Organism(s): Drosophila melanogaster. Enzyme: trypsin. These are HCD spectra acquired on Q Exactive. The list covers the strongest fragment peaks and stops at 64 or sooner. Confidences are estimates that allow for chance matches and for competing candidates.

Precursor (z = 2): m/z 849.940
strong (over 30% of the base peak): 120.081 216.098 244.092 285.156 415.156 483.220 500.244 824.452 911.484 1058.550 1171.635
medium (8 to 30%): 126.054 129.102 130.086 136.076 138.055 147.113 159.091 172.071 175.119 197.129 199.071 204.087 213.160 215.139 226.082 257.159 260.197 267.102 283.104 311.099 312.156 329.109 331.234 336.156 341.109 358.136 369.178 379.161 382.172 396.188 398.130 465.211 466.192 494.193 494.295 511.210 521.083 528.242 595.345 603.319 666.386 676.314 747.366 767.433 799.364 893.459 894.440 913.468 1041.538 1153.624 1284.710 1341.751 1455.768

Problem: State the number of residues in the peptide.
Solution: Peptide length = 16 residues.

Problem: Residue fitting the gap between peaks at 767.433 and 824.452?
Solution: Gap: 57.019 | Match: glycine (G) | Residue mass: 57.021

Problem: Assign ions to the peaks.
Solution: y(1) +K (147.11), y(2) +L (260.20), y(3) +A (331.23), y(4) +Y (494.30), y(5) +T (595.35), y(6) +A (666.39), y(7) +T (767.43), y(8) +G (824.45), y(9) +S (911.48), y(10) +F (1058.55), y(11) +I (1171.64), y(12) +I (1284.71), y(13) +G (1341.75), b(2) +NE (244.09), b(3) +N (358.14), b(4) +G (415.16), b(5) +I (528.24), y(1)-H2O (129.10), y(1)-NH3 (130.09), y(11)-H2O (1153.62), b(2)-H2O (226.08), b(3)-NH3 (341.11), b(4)-NH3 (398.13), b(5)-NH3 (511.21), a(2) (216.10), a(5) (500.24), internal-NG (172.07), internal-NGI (285.16), internal-ATY (336.16), imm(F) (120.08), imm(Y) (136.08)

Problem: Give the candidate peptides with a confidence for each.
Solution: NENGIIFSGTATYALK
Certainty: 0.99

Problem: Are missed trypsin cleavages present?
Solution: There are none.

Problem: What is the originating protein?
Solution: Apolipophorins (apolpp, Q9V496), residues 1960 to 1975.

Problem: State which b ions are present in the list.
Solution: b2, b3, b4 and b5.

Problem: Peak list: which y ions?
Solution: y1, y2, y3, y4, y5, y6, y7, y8, y9, y10, y11, y12 and y13.